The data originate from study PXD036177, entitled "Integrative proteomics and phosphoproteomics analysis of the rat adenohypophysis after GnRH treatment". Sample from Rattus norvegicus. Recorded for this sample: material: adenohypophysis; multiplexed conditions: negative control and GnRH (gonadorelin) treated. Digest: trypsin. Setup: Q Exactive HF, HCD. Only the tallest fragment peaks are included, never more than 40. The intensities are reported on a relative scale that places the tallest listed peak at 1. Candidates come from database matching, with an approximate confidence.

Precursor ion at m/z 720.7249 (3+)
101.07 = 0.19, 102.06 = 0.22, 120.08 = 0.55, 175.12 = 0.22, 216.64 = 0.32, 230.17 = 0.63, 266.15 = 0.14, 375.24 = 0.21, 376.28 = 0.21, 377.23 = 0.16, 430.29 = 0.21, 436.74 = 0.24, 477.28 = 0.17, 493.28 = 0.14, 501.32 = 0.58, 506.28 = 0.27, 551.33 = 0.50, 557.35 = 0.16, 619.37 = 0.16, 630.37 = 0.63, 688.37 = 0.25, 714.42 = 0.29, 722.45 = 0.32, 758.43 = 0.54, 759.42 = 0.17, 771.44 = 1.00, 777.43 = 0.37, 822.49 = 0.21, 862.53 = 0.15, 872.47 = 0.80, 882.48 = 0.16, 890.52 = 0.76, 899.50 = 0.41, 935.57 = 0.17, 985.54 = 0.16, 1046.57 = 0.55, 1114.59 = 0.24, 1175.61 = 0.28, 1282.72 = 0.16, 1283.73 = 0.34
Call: [+229.1629]-SLAEQNLEFQGPLEISR
Reliability: 0.99
Formula: C92[13C]4H155N24[15N]O31
Precursor mass error: +4.8 ppm
Taxon: Rattus norvegicus
Fragment annotation:
101.07: immonium Q
102.06: immonium E
120.08: immonium F
175.12: y1
230.17: intact tag
375.24: y3
430.29: b2
501.32: b3
630.37: b4
714.42: y6
758.43: b5
771.44: y7
872.47: b6
882.48: y8-NH3
899.50: y8
1046.57: y9
1114.59: b8
1175.61: y10